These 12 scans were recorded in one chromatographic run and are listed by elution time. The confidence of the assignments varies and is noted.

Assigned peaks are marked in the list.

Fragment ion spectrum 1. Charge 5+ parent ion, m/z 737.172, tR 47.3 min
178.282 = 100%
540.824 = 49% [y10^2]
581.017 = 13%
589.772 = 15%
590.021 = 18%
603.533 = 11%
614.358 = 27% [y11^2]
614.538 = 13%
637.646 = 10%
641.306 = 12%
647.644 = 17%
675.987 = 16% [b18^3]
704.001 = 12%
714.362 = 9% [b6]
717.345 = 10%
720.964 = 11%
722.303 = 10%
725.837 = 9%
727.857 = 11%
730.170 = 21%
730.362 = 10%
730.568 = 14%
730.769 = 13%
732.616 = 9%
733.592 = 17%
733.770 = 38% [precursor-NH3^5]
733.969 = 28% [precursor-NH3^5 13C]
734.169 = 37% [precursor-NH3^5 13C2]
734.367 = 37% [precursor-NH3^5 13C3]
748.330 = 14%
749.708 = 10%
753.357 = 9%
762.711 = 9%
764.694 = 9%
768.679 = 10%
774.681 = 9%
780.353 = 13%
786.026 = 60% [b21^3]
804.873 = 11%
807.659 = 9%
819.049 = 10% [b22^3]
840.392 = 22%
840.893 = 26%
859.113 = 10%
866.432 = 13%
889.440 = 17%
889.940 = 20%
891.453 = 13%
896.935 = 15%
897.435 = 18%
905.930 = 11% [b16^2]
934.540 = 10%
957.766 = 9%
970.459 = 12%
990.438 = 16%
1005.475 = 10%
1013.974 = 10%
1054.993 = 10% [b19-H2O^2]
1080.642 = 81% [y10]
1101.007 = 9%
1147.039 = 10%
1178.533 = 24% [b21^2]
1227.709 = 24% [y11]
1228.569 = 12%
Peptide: KGDYIHLSPNTHVNM[+15.9949]SQSTNDVFPTAIHISTLK (60%); else other (40%)

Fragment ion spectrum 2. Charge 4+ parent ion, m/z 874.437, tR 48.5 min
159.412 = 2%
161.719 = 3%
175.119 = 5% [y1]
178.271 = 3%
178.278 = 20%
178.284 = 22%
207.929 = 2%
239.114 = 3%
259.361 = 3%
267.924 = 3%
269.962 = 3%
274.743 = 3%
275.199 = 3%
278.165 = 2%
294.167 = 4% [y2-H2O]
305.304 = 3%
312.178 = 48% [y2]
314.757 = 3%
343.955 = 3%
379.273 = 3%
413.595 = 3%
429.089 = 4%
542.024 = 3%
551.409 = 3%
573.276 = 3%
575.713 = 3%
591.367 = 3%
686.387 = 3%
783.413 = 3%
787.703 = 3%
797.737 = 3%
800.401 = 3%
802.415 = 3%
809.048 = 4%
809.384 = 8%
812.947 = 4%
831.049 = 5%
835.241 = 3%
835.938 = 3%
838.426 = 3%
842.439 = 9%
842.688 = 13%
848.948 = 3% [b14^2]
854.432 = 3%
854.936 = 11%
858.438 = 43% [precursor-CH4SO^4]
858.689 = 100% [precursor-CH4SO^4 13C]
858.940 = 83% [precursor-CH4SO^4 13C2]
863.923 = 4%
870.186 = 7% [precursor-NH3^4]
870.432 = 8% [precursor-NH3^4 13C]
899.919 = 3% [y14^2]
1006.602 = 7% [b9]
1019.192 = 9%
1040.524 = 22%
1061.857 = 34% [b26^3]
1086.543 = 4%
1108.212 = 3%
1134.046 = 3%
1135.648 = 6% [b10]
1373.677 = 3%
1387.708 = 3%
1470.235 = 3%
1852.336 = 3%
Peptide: IQLRPVAIDEERFENRPM[+15.9949]M[+15.9949]YIALSYDHR (60%); else other (40%)

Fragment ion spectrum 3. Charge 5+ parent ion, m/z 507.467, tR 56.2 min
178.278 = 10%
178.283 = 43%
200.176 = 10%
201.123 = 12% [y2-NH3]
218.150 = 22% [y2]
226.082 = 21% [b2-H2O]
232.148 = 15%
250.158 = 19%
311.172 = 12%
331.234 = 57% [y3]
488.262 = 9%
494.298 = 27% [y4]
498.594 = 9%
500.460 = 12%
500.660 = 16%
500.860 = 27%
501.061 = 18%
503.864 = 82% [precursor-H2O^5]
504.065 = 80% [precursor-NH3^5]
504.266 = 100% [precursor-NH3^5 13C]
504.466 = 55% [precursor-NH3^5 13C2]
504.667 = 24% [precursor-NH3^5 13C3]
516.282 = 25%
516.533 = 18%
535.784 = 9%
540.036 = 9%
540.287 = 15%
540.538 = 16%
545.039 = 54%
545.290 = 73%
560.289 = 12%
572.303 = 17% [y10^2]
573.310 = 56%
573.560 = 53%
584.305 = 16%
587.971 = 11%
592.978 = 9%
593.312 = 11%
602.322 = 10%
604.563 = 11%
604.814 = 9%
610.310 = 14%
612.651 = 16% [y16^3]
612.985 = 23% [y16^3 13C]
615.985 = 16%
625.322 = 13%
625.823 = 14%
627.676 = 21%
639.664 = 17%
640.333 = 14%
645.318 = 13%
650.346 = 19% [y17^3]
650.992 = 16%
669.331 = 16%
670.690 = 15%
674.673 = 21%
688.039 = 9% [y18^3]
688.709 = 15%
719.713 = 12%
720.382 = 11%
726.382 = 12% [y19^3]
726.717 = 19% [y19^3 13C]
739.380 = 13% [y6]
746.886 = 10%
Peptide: ENLDIIHAHYALPHAVC[+71.0371]AYLAK (90%)
Organism: Bacillus subtilis

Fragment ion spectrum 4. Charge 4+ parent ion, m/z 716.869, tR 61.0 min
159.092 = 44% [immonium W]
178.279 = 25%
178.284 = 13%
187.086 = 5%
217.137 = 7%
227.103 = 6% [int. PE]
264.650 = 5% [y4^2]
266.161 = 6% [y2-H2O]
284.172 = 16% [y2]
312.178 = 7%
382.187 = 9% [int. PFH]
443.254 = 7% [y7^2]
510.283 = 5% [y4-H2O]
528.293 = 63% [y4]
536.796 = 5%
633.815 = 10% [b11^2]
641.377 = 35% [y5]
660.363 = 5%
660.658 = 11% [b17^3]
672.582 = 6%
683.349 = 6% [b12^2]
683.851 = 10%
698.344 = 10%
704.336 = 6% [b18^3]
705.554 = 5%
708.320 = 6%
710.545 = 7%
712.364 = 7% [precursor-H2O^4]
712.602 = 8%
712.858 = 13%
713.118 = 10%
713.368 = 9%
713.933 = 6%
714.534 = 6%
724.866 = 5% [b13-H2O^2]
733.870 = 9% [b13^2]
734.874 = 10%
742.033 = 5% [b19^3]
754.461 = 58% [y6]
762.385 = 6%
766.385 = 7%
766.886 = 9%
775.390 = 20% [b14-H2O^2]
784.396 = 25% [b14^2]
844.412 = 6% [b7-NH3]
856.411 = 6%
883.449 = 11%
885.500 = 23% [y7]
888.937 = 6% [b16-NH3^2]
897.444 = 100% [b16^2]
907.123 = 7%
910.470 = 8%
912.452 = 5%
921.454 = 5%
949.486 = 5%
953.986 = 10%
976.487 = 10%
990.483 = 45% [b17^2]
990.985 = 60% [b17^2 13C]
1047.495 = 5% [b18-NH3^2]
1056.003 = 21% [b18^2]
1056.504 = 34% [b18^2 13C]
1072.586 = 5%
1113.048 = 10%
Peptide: ERAIVYENGPHVTTPEWMLLPFHK (90%)
Monoisotopic mass: 2863.4480 Da
Bonds covered: 10 of 23
Organism: Bacillus subtilis
Order not fixed by the main ion series: E1-H11, P15-E16, P21-F22, H23-K24

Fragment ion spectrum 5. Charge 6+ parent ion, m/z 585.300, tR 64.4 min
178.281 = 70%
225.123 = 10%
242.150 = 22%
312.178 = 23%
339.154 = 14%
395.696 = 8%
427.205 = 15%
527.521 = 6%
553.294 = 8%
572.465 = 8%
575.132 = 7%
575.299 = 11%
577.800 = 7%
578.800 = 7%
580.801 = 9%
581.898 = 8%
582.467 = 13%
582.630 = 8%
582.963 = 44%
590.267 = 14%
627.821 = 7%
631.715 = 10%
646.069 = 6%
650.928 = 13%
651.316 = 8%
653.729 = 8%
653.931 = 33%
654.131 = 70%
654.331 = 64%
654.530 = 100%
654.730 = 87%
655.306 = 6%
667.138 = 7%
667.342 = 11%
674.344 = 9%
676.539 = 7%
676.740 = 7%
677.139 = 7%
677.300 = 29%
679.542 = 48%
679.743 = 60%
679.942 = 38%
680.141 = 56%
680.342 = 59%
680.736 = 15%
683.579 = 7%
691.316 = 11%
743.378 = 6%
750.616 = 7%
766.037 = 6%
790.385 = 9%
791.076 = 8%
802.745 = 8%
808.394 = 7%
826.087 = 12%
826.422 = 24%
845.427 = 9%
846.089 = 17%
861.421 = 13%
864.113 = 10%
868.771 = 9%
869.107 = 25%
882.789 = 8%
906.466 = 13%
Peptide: no reliable match

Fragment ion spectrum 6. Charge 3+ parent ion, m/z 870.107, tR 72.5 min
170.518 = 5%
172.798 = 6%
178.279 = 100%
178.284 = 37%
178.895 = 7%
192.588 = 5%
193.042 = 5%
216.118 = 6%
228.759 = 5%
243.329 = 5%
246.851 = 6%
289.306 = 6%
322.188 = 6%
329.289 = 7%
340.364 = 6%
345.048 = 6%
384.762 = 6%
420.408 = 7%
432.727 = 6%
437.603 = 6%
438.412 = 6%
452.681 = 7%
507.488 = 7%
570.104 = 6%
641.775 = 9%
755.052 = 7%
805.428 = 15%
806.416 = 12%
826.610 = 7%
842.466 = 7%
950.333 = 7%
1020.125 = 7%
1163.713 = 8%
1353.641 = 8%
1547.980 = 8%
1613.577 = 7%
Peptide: no reliable match

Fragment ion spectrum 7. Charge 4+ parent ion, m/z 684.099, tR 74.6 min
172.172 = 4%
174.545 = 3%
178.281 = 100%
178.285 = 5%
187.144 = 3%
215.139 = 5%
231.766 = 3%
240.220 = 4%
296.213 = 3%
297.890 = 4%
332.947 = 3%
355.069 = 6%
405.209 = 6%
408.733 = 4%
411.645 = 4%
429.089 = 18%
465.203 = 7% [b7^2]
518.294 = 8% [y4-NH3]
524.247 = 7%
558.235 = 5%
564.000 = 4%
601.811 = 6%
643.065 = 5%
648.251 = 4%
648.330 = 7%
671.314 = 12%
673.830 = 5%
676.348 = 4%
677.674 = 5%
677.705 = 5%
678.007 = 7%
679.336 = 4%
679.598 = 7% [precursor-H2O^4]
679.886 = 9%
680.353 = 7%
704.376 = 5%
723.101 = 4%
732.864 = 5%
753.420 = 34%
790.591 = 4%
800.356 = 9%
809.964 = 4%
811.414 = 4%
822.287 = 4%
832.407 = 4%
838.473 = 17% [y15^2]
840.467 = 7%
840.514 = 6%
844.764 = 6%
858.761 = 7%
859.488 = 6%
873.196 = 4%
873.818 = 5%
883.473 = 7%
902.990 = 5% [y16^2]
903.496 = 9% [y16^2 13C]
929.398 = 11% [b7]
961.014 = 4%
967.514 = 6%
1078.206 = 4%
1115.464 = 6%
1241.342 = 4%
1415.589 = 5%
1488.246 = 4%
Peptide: TEEERFHETLNEGLAILSEM[+15.9949]IKK (60%); else other (40%)

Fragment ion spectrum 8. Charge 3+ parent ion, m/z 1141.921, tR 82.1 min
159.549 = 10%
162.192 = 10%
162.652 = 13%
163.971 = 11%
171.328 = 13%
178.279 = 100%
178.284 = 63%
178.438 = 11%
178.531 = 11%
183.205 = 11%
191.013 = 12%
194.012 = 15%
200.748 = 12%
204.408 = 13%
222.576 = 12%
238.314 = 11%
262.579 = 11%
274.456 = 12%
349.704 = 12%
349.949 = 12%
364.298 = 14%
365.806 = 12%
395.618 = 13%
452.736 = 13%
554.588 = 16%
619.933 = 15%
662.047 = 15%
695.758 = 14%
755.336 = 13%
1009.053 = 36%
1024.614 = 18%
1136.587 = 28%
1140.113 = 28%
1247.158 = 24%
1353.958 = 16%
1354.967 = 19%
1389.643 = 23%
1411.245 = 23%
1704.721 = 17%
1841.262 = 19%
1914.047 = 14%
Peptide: unidentified

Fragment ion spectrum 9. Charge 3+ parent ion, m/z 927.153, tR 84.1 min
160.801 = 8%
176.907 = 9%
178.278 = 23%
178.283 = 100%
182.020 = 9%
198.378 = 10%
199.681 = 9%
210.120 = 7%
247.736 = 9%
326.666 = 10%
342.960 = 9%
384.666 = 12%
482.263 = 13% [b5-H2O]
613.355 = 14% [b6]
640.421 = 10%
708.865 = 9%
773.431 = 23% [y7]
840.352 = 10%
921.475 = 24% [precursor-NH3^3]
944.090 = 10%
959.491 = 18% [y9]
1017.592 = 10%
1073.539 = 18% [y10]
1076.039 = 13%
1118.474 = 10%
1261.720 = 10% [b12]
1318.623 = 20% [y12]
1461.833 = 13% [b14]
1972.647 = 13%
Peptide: SGIELLIHVGLETVNMNGEGFTAHIK (60%); else other (40%)

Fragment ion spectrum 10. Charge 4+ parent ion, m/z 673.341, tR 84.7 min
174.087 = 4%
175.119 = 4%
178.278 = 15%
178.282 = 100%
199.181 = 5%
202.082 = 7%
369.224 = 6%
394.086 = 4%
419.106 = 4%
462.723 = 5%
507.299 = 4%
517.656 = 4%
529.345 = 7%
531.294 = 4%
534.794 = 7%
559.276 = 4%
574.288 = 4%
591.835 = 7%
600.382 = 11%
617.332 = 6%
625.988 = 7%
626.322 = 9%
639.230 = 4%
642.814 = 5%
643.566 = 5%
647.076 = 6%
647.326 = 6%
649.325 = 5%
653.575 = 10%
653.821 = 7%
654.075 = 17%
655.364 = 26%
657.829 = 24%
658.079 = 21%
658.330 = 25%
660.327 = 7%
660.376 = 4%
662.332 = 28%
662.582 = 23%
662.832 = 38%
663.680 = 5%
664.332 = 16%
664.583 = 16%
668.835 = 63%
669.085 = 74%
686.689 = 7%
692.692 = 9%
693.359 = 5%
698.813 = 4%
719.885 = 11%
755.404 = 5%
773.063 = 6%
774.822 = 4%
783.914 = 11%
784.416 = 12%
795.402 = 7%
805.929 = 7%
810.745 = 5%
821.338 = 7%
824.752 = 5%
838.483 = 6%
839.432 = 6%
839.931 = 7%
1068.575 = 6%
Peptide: not identified

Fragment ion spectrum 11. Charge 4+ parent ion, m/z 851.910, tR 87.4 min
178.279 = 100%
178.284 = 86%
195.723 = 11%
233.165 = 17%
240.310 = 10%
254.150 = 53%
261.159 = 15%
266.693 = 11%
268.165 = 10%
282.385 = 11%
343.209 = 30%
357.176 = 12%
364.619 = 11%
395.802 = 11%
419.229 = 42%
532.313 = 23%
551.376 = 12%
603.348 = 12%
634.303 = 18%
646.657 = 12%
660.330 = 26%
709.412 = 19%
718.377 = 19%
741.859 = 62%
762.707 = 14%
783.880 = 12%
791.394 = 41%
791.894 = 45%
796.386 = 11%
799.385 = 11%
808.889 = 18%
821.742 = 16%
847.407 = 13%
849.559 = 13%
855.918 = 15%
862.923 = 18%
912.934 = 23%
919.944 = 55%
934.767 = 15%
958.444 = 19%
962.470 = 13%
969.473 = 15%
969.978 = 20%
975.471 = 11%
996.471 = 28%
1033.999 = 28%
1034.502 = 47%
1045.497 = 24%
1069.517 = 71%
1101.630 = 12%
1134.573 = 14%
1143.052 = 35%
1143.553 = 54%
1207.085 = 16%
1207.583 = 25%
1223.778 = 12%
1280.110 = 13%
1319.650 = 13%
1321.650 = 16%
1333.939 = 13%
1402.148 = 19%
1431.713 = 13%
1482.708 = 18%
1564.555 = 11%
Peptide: not identified

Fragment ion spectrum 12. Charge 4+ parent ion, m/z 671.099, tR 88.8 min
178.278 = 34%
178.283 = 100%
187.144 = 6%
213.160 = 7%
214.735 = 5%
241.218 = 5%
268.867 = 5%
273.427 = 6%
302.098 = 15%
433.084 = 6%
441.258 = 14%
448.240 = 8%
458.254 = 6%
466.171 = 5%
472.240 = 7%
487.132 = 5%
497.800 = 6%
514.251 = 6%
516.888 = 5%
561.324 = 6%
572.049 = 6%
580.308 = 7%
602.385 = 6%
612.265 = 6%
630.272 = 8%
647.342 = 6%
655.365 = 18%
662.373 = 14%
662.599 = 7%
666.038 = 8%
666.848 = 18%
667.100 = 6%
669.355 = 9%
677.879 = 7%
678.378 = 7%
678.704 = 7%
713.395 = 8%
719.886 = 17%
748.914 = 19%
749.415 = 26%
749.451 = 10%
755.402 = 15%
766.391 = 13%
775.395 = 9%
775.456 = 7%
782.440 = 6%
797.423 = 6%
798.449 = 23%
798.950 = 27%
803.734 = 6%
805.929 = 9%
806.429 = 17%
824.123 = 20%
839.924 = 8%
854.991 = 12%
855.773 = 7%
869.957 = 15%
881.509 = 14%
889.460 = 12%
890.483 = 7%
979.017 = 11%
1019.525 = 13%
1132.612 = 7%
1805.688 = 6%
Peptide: none found

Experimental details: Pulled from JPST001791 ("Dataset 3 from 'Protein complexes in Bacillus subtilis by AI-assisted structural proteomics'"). The sample is from Bacillus subtilis subsp. subtilis str. 168. Cells crosslinked in suspension with DSSO, lysed; soluble proteome fractionated by protein SEC into pools; tryptic digestion; crosslinked peptides enriched by SCX and separated by peptide SEC; Orbitrap Fusion Lumos or Q Exactive HF LC-MS/MS. Sample conditions: strain: 168; material: cells, soluble proteome; treatment: in-cell crosslinking with DSSO; extract: crosslinked peptides enriched by cation exchange and size exclusion chromatography. Proteolysis was carried out with trypsin. Mass spectrometer used: Orbitrap Fusion Lumos.